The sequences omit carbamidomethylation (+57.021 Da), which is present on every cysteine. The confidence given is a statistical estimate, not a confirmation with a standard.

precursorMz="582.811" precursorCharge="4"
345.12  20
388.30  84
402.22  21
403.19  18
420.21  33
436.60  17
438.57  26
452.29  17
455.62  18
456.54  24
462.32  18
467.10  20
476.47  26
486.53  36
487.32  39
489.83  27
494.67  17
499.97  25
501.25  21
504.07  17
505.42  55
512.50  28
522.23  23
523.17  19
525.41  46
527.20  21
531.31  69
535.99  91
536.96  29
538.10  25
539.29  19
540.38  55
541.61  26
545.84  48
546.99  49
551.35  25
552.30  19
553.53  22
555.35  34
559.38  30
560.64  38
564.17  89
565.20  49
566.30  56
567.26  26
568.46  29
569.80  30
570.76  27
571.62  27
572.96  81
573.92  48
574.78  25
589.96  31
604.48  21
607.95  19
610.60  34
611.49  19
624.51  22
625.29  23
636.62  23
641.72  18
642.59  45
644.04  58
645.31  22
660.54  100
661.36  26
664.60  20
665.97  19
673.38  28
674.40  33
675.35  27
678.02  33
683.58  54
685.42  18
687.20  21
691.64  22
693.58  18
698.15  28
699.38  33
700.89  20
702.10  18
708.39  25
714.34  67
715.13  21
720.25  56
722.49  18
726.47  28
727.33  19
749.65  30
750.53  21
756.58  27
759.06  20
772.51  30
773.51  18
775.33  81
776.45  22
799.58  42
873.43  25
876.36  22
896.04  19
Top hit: GIPALEEWLASALTTPFEVQR [secure]
Elemental formula: C107H166N26O32 | Intensity explained: 10% | Cleavages seen: 6 of 20
Ion assignments: 402.22 = y3; 531.31 = y4; 775.33 = y6; 876.36 = y7; 660.54 = y12++; 452.29 = b5; 776.45 = y6 isotope

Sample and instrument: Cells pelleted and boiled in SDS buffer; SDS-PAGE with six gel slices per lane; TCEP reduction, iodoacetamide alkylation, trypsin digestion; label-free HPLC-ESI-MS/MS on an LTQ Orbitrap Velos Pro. Enzyme: trypsin. The instrument in this experiment was LTQ Orbitrap Velos. MS2 resolution: low (0.5 m/z tolerance).